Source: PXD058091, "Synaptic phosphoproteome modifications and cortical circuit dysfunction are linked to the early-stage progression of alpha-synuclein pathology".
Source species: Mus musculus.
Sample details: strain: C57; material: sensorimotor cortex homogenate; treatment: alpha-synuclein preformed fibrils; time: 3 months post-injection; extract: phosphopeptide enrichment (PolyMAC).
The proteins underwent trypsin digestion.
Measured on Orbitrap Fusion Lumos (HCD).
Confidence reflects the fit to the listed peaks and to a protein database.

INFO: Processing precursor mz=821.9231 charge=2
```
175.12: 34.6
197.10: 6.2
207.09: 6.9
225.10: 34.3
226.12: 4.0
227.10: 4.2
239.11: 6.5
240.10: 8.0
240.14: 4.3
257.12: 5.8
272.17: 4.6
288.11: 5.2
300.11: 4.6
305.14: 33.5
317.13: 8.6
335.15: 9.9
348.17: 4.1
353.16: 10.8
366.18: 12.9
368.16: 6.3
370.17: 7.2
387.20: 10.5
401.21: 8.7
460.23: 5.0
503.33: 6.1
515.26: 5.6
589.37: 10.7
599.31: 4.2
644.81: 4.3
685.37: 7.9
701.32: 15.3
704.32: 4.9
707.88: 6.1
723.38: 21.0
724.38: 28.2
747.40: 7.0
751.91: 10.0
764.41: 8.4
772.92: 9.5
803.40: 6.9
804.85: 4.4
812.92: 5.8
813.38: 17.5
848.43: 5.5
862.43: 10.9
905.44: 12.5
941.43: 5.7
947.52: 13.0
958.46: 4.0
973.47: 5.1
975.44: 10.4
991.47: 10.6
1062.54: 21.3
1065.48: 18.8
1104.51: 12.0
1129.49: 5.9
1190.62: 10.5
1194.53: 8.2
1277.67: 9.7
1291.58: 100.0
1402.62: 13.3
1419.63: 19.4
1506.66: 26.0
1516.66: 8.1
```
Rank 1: DLHSKN[Deamidated]KDDLTLSR
Chance of being right: 0.99
Alternatives: none
Modifications: deamidation on N6; Chemical formula: C68H115N21O26; Monoisotopic mass: 1641.8322 Da; Error: -0.3 ppm; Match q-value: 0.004; Protein: Microtubule-associated protein 2 (Map2, P20357); Stretches of unproven order: K7-D9, L10-S13
Fragment matches:
175.12 → y1+
589.37 → y5+
947.52 → y8+
1062.54 → y9+
1190.62 → y10+
1277.67 → y11+
707.88 → y12++
764.41 → y13++
366.18 → b3+
401.21 → y7-H2O++
348.17 → b3-H2O+
812.92 → p-H2O++